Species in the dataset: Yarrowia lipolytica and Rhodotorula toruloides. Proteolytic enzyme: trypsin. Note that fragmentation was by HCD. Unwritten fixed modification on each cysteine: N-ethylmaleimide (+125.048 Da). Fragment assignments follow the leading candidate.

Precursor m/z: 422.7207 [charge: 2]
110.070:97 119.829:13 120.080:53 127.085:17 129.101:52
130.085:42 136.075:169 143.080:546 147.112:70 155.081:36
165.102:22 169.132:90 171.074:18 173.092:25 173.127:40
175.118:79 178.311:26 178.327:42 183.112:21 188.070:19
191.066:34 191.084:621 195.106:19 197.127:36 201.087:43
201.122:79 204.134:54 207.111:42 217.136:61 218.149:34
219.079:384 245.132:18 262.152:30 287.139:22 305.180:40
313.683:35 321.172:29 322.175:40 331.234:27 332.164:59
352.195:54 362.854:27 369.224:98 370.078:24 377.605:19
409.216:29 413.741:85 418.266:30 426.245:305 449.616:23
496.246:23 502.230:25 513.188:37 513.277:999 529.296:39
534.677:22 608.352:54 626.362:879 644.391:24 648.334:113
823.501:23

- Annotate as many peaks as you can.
  175.118 y1 | 369.224 y3 | 426.245 y4 | 513.277 y5 | 626.362 y6 | 313.683 y6²⁺ | 219.079 b2 | 332.164 b3 | 352.195 y3-NH3 | 409.216 y4-NH3 | 496.246 y5-NH3 | 608.352 y6-H2O | 191.084 a2 | 127.085 int(GP-CO) | 155.081 int(GP) | 173.127 int(LS-CO) | 183.112 int(LS-H2O) | 201.122 int(LS) | 217.136 int(ML-CO) | 245.132 int(ML)

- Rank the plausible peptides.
  1) SMLSGPPR	0.99

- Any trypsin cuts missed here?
  None.

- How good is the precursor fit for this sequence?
  The calculated value is m/z 422.7209, and the resulting error is -0.5 ppm.

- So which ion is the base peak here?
  Ion y5 is the peak at m/z 513.277: the last 5 residues (SGPPR), charge 1+.